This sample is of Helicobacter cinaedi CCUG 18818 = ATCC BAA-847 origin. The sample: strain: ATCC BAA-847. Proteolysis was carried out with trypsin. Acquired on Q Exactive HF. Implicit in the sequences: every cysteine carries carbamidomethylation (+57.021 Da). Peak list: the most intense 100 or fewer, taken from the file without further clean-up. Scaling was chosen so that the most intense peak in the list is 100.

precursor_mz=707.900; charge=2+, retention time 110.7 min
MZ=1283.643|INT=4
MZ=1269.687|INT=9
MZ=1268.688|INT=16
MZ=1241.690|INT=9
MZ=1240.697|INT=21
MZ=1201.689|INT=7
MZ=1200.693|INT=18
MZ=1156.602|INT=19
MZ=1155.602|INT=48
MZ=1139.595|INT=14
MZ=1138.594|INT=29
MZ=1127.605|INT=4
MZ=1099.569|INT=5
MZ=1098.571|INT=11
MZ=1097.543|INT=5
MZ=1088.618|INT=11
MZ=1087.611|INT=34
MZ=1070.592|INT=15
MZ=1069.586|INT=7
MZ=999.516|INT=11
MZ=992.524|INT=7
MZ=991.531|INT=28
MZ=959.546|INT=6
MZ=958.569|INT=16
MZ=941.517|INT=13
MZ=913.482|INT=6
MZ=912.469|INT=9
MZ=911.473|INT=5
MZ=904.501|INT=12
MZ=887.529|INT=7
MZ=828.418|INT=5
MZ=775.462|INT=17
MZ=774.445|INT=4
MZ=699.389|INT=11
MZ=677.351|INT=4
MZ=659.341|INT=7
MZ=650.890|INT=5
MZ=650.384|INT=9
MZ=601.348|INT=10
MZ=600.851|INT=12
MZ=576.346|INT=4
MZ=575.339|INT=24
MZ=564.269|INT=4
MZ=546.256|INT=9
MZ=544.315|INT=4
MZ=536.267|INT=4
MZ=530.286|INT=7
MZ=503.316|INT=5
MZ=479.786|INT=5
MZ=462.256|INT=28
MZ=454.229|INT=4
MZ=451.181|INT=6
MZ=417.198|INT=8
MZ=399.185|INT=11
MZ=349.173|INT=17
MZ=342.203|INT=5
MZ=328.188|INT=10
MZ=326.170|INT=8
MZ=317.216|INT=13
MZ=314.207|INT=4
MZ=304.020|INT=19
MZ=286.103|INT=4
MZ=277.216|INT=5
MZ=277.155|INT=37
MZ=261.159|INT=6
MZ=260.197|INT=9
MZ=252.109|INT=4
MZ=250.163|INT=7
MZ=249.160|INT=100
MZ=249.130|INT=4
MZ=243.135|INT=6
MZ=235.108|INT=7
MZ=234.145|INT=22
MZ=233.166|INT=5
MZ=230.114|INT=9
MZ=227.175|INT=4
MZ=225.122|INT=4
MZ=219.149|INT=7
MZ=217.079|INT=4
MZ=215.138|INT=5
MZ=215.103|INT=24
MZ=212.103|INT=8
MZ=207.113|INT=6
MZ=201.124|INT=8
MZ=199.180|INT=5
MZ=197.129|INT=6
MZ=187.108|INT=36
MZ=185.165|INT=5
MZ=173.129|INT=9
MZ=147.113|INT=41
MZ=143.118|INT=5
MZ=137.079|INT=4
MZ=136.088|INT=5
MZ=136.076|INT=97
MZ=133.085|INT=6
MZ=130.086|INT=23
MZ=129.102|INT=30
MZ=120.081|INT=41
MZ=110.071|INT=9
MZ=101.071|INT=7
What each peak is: 147.11 y1, 260.20 y2, 317.22 y3, 503.32 y5, 774.45 y7, 887.53 y8, 958.57 y9, 479.79 y9++, 1087.61 y10, 544.32 y10++, 1200.69 y11, 600.85 y11++, 650.38 y12++, 215.10 b2, 328.19 b3, 912.47 b8, 999.52 b9, 1098.57 b10, 1155.60 b11, 1268.69 b12, 129.10 y1-H2O, 130.09 y1-NH3, 1069.59 y10-H2O, 1070.59 y10-NH3, 1138.59 b11-NH3, 187.11 a2, 1127.61 a11, 1240.70 a12, 699.39 p-NH3++, 342.20 internal VIE, 601.35 y11++ iso1, 650.89 y12++ iso1, 1088.62 y10 iso1, 1099.57 b10 iso1, 1139.60 b11-NH3 iso1, 1156.60 b11 iso1, 1201.69 y11 iso1, 1241.69 a12 iso1, 1269.69 b12 iso1
Sequence: DVIEAIRDSVGIK (confidence 99%)
Modifications: none; Calculated monoisotopic mass: 1413.7827 Da; Explained intensity: 44%; Backbone bonds with an ion: 11 of 12; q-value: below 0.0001; From protein: DNA polymerase III subunit gamma/tau (dnaX, A0AAI8MKR0); Location: 534-546; Organism: Helicobacter cinaedi